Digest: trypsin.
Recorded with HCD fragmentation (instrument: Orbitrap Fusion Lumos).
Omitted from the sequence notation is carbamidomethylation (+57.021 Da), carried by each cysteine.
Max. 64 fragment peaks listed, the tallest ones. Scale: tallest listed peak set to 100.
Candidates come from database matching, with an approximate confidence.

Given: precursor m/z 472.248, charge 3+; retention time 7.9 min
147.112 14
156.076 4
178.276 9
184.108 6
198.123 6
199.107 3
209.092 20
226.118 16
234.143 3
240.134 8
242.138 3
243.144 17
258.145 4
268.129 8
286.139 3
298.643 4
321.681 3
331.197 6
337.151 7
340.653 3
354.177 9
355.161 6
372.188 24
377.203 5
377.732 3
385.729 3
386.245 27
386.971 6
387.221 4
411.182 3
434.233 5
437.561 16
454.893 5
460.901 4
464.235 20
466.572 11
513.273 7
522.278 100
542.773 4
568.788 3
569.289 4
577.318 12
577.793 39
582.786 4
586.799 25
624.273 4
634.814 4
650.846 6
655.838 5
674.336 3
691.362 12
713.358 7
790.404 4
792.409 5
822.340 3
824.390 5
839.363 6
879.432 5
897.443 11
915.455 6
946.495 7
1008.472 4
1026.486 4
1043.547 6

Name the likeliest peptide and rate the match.
NKEPGVERSSPSK [0.99]

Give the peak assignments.
y1 (147.112), y2 (234.143), y3 (331.197), y7 (790.404), y9 (946.495), y10 (1043.547), y10(2+) (522.278), y11(2+) (586.799), y12(2+) (650.846), y12(3+) (434.233), b2 (243.144), b3 (372.188), b10(2+) (542.773), b12(2+) (634.814), y10-H2O(2+) (513.273), y11-H2O(2+) (577.793), b2-NH3 (226.118), b3-H2O (354.177), b3-NH3 (355.161), b11-NH3(2+) (582.786), precursor-NH3(3+) (466.572), internal KE-H2O (240.134), internal KE (258.145), internal GVE-H2O (268.129), internal GVE (286.139)
Another precursor seems to contribute: KHDNETNLSTEK (3+), giving y3 (377.203), y4 (464.235), y5 (577.318), b5 (624.273), y6 (691.362), y7 (792.409), b7 (839.363)